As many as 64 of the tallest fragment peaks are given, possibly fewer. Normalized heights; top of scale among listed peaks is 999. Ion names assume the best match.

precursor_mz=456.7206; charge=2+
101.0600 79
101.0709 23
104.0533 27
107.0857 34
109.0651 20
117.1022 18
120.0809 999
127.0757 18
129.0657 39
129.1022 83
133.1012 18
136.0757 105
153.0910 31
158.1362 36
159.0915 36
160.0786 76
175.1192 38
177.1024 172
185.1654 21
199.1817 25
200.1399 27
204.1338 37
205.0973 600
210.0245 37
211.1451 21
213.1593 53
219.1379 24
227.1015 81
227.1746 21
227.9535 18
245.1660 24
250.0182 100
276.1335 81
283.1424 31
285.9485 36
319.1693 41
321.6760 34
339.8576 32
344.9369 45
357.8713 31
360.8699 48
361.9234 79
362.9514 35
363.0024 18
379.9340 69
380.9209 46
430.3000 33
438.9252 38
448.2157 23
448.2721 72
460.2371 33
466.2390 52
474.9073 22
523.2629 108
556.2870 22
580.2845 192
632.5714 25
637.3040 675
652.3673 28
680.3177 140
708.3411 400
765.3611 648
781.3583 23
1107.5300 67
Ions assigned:
| m/z | ion |
|---|---|
| 175.1192 | y1 +R |
| 466.2390 | y3 +YQ |
| 523.2629 | y4 +G |
| 637.3040 | y5 +N |
| 276.1335 | b2 +KM(+15.99) |
| 448.2157 | precursor-NH3++ |
| 101.0709 | imm(Q) |
| 104.0533 | imm(M) |
| 136.0757 | imm(Y) |
Best match: KM(+15.99)NGYQR (0.98)
Calculated monoisotopic mass: 911.4283 Da; Precursor error: -1.8 ppm; Share of listed intensity explained: 18%; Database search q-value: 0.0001; Precursor neutral mass: 911.427 Da; Residues whose order the peaks leave open: K1-M2, Y5-Q6

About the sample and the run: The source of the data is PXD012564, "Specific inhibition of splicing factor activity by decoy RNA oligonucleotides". In terms of species, the sample is from Homo sapiens. Conditions of this sample: strain: HEK293; material: nuclear extract; extract: biotinylated RNA oligonucleotide pull-down. The digest was prepared with trypsin. Spectrometer: Q Exactive. Fragments with a clear isotope pattern were recalculated as singly charged ions.